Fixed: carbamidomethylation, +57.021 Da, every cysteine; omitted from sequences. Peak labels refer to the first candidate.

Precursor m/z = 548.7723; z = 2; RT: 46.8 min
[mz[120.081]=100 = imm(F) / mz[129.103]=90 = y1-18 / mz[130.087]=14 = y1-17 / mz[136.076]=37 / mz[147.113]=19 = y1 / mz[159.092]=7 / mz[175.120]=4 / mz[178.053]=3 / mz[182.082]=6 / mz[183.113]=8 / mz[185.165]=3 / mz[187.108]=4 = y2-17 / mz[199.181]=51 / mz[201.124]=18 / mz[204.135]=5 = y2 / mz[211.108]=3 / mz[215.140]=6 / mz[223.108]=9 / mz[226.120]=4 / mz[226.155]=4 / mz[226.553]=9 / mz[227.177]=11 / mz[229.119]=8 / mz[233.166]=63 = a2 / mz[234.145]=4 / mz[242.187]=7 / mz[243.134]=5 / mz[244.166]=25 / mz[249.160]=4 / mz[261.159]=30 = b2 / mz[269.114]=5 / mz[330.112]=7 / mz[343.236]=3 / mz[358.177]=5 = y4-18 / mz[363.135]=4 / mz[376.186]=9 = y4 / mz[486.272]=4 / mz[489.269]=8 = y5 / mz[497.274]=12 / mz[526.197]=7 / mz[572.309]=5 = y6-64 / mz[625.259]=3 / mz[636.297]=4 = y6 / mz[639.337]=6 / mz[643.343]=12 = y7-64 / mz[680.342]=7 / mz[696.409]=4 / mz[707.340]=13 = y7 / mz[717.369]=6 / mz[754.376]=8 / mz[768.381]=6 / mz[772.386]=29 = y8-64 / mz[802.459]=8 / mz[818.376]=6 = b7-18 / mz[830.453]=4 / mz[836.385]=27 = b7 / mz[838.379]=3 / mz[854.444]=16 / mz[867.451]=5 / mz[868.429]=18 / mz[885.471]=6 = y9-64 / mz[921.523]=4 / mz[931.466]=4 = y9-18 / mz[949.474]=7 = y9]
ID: FLEAM[Oxidation]LDGGK, almost certain, 99%
PTMs: oxidation on M5
Mass error: +2.7 ppm
Matched intensity: 55%
From protein: Transporter gate domain protein (Ferpe_0602, H9UB39)
Neutral mass: 1095.530 Da

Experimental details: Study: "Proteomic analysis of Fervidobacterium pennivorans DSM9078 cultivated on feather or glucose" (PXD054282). The sample comes from Fervidobacterium pennivorans DSM 9078. Digested with trypsin. The instrument in this experiment was Orbitrap Exploris 480.